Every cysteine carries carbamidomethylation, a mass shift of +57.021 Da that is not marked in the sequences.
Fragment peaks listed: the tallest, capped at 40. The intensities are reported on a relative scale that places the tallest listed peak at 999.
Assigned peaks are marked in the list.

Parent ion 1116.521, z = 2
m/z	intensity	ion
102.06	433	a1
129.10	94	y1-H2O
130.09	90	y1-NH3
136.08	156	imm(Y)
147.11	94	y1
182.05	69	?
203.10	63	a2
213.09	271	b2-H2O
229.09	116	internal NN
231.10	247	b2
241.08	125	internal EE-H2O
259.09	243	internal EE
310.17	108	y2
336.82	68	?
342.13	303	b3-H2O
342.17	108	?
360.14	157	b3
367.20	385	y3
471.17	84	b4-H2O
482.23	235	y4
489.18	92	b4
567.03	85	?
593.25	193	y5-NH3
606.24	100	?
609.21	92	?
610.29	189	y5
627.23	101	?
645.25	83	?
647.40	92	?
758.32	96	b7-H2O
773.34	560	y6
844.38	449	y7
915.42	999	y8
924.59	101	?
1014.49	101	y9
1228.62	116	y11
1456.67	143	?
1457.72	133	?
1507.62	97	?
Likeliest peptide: ETEESSINNITVAAYQDGYK (confidence 99%)
PTMs: none | Elemental formula: C95H146N24O38 | Calculated monoisotopic mass: 2231.0230 Da | Share of listed intensity explained: 82% | Cleavages seen: 13 of 19 | Protein match: Lipoprotein (TPE_0614, S5ZSP2) | Residues: 303-322 | Observed mass: 2231.027 Da | Order not shown by the fragments: E1-T2, S5-N9, I10-T11

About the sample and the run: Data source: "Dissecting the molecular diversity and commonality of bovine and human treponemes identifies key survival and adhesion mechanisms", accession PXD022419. Conditions of this sample: organism: Treponema pedis; material: cell pellet. Cleavage enzyme: trypsin. Spectrometer: Q Exactive.